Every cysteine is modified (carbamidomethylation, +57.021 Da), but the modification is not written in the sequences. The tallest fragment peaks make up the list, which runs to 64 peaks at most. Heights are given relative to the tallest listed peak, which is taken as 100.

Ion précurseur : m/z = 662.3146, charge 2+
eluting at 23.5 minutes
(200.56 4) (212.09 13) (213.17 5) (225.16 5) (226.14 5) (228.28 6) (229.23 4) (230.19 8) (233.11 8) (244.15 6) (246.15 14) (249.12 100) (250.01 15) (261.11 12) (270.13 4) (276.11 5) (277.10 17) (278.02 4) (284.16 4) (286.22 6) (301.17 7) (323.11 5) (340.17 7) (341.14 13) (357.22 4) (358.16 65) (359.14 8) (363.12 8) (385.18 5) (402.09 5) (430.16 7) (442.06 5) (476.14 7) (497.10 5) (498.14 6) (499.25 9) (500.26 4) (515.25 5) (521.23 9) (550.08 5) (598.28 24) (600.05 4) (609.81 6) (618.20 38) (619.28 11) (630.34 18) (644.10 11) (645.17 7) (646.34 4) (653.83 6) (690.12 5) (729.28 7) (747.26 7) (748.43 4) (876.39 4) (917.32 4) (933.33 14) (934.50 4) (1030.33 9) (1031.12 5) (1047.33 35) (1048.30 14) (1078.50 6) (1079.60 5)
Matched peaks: y2 +NK (261.11); y3 +P (358.16); y4 +Y (521.23); y5 +P (618.20); y6 +E (747.26); y7 +E (876.39); y8 +G (933.33); y9 +N (1047.33); b2 +YI (277.10); y2-NH3 (244.15); y3-H2O (340.17); y3-NH3 (341.14); y6-H2O (729.28); y9-NH3 (1030.33); b4-H2O (430.16); a2 (249.12); a3 (363.12); y3 M+1 (359.14); y5 M+1 (619.28); y6 M+1 (748.43); y8 M+1 (934.50); y9 M+1 (1048.30)
Hits:
#1 YINGEEPYPNK, 99%
Molecular formula: C60H86N14O20
Calculated monoisotopic mass: 1322.6143 Da
Precursor error: +0.3 ppm
Bond coverage: 8 of 10
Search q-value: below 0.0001
Precursor neutral mass: 1322.615 Da
Residues the ladder does not order: Y1-I2, N10-K11

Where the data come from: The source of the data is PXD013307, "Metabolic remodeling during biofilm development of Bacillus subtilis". The biological material was derived from Bacillus subtilis subsp. subtilis NCIB 3610 = ATCC 6051 = DSM 10. Time-resolved study of metabolic remodeling during pellicle biofilm development in Bacillus subtilis, combining metabolomics, transcriptomics and proteomics. Biofilm cells were sampled at time points from 8 to 32 hours of growth; these runs are proteomic analyses of late biofilm time points. Sample details: strain: NCIB 3610; material: pellicle biofilm cells; time: 28 h. Protease used: trypsin. These are HCD spectra. MS2 resolution: low (0.5 m/z tolerance).